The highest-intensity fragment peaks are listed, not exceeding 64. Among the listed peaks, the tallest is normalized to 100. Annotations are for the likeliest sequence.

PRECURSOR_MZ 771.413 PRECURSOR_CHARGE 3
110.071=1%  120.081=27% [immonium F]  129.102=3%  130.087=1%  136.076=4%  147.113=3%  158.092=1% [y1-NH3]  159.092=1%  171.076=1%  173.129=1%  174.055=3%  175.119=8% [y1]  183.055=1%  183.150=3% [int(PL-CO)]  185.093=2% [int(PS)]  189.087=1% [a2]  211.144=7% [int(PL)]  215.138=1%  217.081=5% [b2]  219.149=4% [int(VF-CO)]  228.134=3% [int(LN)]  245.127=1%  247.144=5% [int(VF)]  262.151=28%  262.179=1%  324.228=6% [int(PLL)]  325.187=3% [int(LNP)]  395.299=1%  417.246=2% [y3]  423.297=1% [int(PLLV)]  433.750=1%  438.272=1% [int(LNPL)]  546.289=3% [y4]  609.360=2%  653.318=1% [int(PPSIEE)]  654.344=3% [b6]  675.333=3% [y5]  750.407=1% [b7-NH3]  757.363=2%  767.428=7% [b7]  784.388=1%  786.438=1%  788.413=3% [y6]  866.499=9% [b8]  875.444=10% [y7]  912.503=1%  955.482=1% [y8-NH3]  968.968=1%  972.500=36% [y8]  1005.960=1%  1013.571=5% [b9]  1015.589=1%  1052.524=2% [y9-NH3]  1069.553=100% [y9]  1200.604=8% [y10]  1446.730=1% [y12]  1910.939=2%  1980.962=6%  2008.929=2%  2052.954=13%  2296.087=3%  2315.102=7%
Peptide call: TDLNPLLVFVMPPSIEELER 0.99
Modifications: none
Elemental formula: C105H170N24O32S
Calculated monoisotopic mass: 2311.2134 Da
Share of listed intensity explained: 74%
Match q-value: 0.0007
Order not fixed by the main ion series: T1-D2, L3-L6, L18-E19

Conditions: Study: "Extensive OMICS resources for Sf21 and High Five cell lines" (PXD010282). Species in the dataset: Spodoptera frugiperda and Trichoplusia ni. Recorded for this sample: strain: Sf21; material: cells; extract: tryptic peptides, high pH reversed-phase prefractionated; method: MaxQuant Andromeda peak list, HCD FTMS. Proteins were subjected to digestion with trypsin. Fragment peaks have been charge-reduced to 1+ wherever their charge could be determined.